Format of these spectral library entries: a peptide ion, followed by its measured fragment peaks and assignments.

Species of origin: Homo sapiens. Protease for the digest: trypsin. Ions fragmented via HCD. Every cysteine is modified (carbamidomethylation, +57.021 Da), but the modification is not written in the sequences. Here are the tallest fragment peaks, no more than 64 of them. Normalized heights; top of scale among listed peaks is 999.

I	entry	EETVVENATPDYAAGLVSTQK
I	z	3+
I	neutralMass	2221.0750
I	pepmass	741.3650
 ProductMz  Rel. Int. Annotation
================================
   173.093        142 AT internal
   173.128        240 TV-CO internal
   175.119        387
   183.150        273
   185.093        212 PD-CO internal
   201.124        309 TV internal
   211.145        199
   213.087        813 PD internal
   226.119        137
   229.118        217 VE internal
   232.141        156
   242.150        147 AGL internal
   244.093        141 EN internal
   258.145        225    y2-NH3+
   259.093        170        b2+
   299.063        371
   324.121        163
   339.204        169
   342.130        369    b3-H2O+
   360.141        173        b3+
   376.151        321 PDY internal
   376.222        234        y3+
   395.191        234
   413.202        192
   423.186        252
   441.199        545    b4-H2O+
   447.190        234 PDYA internal
   459.210        143        b4+
   463.253        626        y4+
   483.258        160
   540.271        204    b5-H2O+
   558.277        172        b5+
   562.320        503        y5+
   603.252        138
   625.329        299      y12++
   675.407        169        y6+
   688.330        247
   689.358        203
   704.007        220
   714.841        141
   715.346        163
   732.431        999        y7+
   772.341        196
   803.467        989        y8+
   829.869        347
   830.351        175
   854.404        213    b8-H2O+
   856.380        145
   872.396        250        b8+
   874.505        465        y9+
   886.408        564
   941.932        295
   950.439        413
   955.432        251    b9-H2O+
   966.463        175
   967.463        201
   973.439        194        b9+
  1006.981        468
  1037.553        342       y10+
  1038.544        240
  1055.497        177
  1152.604        193       y11+
  1153.577        169
  1249.645        875       y12+
//
Conf.: 99%

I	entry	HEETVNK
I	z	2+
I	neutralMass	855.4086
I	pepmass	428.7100
 ProductMz  Rel. Int. Annotation
================================
    60.045         34
    70.066        166
    72.082        124      Imm-V
    73.048         65
    84.082        438  Imm-K-NH3
    86.097         33
    87.056         44      Imm-N
    87.080         39
    91.058        219
    98.985        111
   101.071         28
   101.108         28      Imm-K
   102.056         40      Imm-E
   110.072        335      Imm-H
   112.077         45
   112.088        129
   115.087         28
   128.071         41
   129.103        382    y1-H2O+
   130.087        150    y1-NH3+
   133.043         32
   147.113        271        y1+
   149.045         50
   152.058         31
   155.082         29
   158.093         68
   167.056        193
   171.113         45
   175.119        143
   208.954         52
   213.975         34
   225.044         48
   226.119         88
   229.130         28
   239.115         35        a2+
   244.167         30
   255.110         34
   258.146         45
   261.156         58        y2+
   267.110         87        b2+
   272.135         75
   278.671         54
   283.141         91
   294.814         32
   301.153         31
   320.794        100
   332.194         39
   334.846         75
   338.804        449
   341.020         84
   343.000         34
   356.816         60
   357.226         44
   359.030        999
   378.142         36    b3-H2O+
   383.802         57
   385.220        106
   387.688         30
   402.793         40
   403.787         29
   411.243         27
   418.205         33
   479.189         36    b4-H2O+
   497.201         51        b4+
//
Conf.: 95%

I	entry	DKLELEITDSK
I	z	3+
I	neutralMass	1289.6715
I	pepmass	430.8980
 ProductMz  Rel. Int. Annotation
================================
    98.985        162
   101.072        533
   102.056        484      Imm-E
   110.072        166
   115.087         91
   120.081        243
   129.066        425
   129.103        999    y1-H2O+
   130.050        108
   130.087        139    y1-NH3+
   136.076        188
   143.118        151
   147.113        246        y1+
   155.082        101
   171.113        168
   175.120        429
   183.077        100
   183.114        102
   197.129        200
   200.104        401
   200.140        111
   208.954         79
   215.139        137
   216.135        100        a2+
   217.083        191
   226.119        131    b2-H2O+
   234.145        621        y2+
   242.151        191
   243.135        105
   245.078         90
   255.146        105
   291.193        105
   299.173         96
   310.629        175
   312.683        109
   332.642        162
   339.203        102    b3-H2O+
   349.172        216        y3+
   353.181        120
   355.165         80
   357.216         89        b3+
   361.028        279
   362.217        107
   433.257        130
   440.237        141
   450.220        601        y4+
   468.247        108    b4-H2O+
   486.257        251        b4+
   502.301         99
   511.275        420
   513.278        168
   563.304        316        y5+
   578.304        145
   599.341        160        b5+
   615.384         80
   619.358        597
   624.358        482
   674.335        131    y6-H2O+
   692.355        105
   723.429        192
   728.385         95        b6+
   732.442        276
   794.464        208
   865.502        291
//
Conf.: 99%

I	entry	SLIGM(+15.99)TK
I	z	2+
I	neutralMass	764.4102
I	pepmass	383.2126
 ProductMz  Rel. Int. Annotation
================================
    55.055         37
    56.050         51
    60.045         80        a1+
    69.071         29
    70.066        197
    72.082        566
    74.061        138      Imm-T
    84.045        187
    84.082        237  Imm-K-NH3
    86.097        999    Imm-L/I
    87.056         70
    88.040         42
   101.072         93
   102.056         79
   104.054         42      Imm-M
   110.072         75
   112.088         48
   120.081        204
   129.066         54
   129.103        208    y1-H2O+
   130.087        126    y1-NH3+
   136.062         36
   136.076         60
   147.113        226        y1+
   152.057         56
   161.093         29
   169.134         26
   173.129        354        a2+
   175.120        171
   183.114         29    b2-H2O+
   197.129         99
   199.182         42
   201.124         74        b2+
   204.136         26
   215.139        104
   226.121         26
   240.136         25
   243.134         44
   244.167         42
   248.161         45        y2+
   258.146         83
   268.593         38
   270.146        127
   272.173         34
   274.189         53
   276.157         58
   291.641         27
   331.200         29  y3-CH4SO+
   338.186         43
   387.276         31
   388.221         33  y4-CH4SO+
   389.241         47
   399.118         54
   422.208         64
   435.207         30
   452.218         62        y4+
   501.305         74  y5-CH4SO+
   502.322         42
   504.266         25
   521.289         31
   522.283         56
   524.284         57
   565.303         72        y5+
   651.341         34
//
Conf.: 95%

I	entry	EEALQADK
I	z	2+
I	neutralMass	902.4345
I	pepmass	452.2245
 ProductMz  Rel. Int. Annotation
================================
    70.066        158
    72.082        173
    84.045        251  Imm-E-H2O
    84.082        391  Imm-K-NH3
    86.097        999    Imm-L/I
    87.080         35
   101.072        149      Imm-Q
   101.108         25      Imm-K
   102.056        165        a1+
   110.072        172
   112.088         56
   117.066         34
   120.082         38
   127.087         26
   128.071         28
   129.067         70
   129.103        258    y1-H2O+
   130.087        132    y1-NH3+
   136.076         36
   143.118         69
   147.113        272        y1+
   155.082         33
   157.134        186 AL-CO internal
   167.081         49
   171.113        100
   175.120         89
   185.129         86 AL internal
   195.077        101
   209.104         27
   213.009         37
   213.088        103
   226.119         32
   231.099         98        a2+
   241.083        139    b2-H2O+
   242.151         50 LQ internal
   244.130         31    y2-H2O+
   258.146         50
   259.094         45        b2+
   262.141        141        y2+
   284.125         35
   308.090        135
   312.119         81    b3-H2O+
   313.188         51 ALQ internal
   315.132         38 QAD internal
   333.179        268        y3+
   341.218         25
   397.209         32
   421.248         26
   425.210         28
   429.760         30
   432.259         98
   443.225         90 precursor-H2O++
   443.740         27
   444.210        180    y4-NH3+
   461.237        154        y4+
   560.319         49
   574.321         99        y5+
   641.358         33
   645.359        153        y6+
   647.353         53
   718.373         27
   734.385         51
   756.382         26
   791.405         88
//
Conf.: 99%